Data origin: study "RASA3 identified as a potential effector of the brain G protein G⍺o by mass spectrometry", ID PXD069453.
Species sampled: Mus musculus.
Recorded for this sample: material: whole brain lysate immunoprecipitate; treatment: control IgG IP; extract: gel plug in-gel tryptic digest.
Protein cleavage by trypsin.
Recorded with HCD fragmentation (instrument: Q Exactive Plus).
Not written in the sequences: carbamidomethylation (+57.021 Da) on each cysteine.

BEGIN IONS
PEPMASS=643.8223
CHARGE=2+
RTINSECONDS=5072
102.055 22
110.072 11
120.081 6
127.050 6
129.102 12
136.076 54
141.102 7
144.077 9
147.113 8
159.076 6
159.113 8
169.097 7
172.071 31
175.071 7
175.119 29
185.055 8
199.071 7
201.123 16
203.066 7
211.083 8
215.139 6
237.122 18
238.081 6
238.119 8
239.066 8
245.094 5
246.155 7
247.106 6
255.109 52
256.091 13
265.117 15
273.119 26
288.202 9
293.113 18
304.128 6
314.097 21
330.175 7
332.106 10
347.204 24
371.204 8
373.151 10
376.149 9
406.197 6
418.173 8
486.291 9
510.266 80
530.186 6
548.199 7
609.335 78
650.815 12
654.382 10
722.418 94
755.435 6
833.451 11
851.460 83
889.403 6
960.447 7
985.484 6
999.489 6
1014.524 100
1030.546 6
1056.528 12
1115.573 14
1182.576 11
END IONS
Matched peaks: 102.055 is E immonium | 136.076 is Y immonium | 144.077 is a2 | 159.076 is GT internal | 172.071 is b2 | 175.119 is y1 | 237.122 is TY-28 internal | 246.155 is y2 | 247.106 is TY-18 internal | 255.109 is b3-18 | 256.091 is b3-17 | 265.117 is TY internal | 273.119 is b3 | 293.113 is YE internal | 330.175 is y3-17 | 347.204 is y3 | 406.197 is YEL internal | 418.173 is b4-18 | 510.266 is y4 | 548.199 is b5-17 | 609.335 is y5 | 722.418 is y6 | 833.451 is y7-18 | 851.460 is y7 | 1014.524 is y8 | 1115.573 is y9
Top hit: NGTYELVYTAR (confidence 99%)
Calculated monoisotopic mass: 1285.6303 Da; Precursor mass error: -0.2 ppm; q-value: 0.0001; From protein: Tripartite motif-containing protein 3 (Trim3, Q9R1R2); Position in protein: 383-393; Organism: Mus musculus; Residues the ladder does not order: N1-G2